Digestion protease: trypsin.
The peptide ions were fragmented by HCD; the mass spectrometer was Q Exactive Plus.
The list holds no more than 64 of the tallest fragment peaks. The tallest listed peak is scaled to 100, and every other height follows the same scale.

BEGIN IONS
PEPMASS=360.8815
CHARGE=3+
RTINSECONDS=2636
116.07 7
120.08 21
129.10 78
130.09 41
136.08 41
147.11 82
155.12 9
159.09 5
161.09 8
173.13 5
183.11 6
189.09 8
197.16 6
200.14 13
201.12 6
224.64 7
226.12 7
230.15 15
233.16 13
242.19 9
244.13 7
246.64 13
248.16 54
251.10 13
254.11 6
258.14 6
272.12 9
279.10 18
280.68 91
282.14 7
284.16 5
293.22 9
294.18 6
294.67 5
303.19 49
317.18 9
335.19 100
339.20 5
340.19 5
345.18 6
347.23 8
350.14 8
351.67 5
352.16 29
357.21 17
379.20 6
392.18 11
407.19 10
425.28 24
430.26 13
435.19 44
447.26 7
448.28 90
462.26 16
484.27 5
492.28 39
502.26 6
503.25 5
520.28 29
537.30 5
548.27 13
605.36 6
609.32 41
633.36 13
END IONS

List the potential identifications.
IKDYILSTK
How sure: 99%

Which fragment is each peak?
y2-NH3++ at 116.07 | y1-H2O at 129.10 | y1-NH3 at 130.09 | Imm-Y at 136.08 | y1 at 147.11 | y3-H2O++ at 159.09 | ST-CO internal at 161.09 | LS-CO internal at 173.13 | LS-H2O internal at 183.11 | ST internal at 189.09 | LS internal at 201.12 | y4++ at 224.64 | y2-H2O at 230.15 | b2 at 242.19 | KD internal at 244.13 | y2 at 248.16 | DY-CO internal at 251.10 | DY internal at 279.10 | b5++ at 317.18 | y3 at 335.19 | b3-H2O at 339.20 | b3-NH3 at 340.19 | b3 at 357.21 | DYI internal at 392.18 | KDY internal at 407.19 | y4-H2O at 430.26 | y4 at 448.28 | y8++ at 484.27 | a4 at 492.28 | b4-H2O at 502.26 | b4-NH3 at 503.25 | b4 at 520.28 | b5 at 633.36

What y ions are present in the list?
y1, y2, y3, y4 and y8.